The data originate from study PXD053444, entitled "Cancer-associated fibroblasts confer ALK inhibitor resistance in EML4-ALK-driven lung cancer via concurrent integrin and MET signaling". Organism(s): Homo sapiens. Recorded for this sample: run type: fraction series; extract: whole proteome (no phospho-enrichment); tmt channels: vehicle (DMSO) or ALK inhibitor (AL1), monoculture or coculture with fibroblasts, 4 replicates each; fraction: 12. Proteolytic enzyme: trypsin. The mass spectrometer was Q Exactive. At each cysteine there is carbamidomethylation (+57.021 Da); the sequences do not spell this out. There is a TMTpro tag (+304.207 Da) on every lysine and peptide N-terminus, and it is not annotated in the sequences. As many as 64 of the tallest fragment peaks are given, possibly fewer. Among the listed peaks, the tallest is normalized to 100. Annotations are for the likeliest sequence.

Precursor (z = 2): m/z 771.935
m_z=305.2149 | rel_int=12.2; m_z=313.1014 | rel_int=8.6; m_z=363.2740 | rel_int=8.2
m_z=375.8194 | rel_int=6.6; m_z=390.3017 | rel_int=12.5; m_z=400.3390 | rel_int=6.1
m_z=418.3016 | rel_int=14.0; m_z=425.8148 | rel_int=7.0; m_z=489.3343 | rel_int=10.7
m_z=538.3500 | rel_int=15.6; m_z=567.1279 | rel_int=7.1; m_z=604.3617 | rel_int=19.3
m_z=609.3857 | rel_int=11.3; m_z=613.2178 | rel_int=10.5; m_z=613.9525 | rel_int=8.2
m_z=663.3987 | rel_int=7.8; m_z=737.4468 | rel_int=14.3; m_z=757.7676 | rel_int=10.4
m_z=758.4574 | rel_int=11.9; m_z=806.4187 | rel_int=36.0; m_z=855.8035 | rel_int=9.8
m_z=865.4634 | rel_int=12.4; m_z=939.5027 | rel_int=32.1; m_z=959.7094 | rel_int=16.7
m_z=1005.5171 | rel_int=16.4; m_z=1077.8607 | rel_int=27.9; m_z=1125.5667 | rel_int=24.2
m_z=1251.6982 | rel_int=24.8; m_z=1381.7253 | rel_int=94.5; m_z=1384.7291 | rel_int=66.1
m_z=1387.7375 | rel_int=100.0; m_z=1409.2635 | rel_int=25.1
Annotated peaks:
y2	538.3500
y3	609.3857
y4	737.4468
y6	939.5027
y8	1125.5667
b1	418.3016
b2	489.3343
b3	604.3617
b5	806.4187
b7	1005.5171
a1	390.3017
whole tag	305.2149
Leading candidate: LADSDQASK (confidence 0.99)
PTMs: only the fixed ones; Calculated mass: 1541.8546 Da; Backbone bonds with an ion: 6 of 8; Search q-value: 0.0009; From protein: Nuclear mitotic apparatus protein 1 (NUMA1, Q14980); Residues: 1558-1566; Species: Homo sapiens; Observed mass: 1541.855 Da; Stretches of unproven order: S4-D5, S8-K9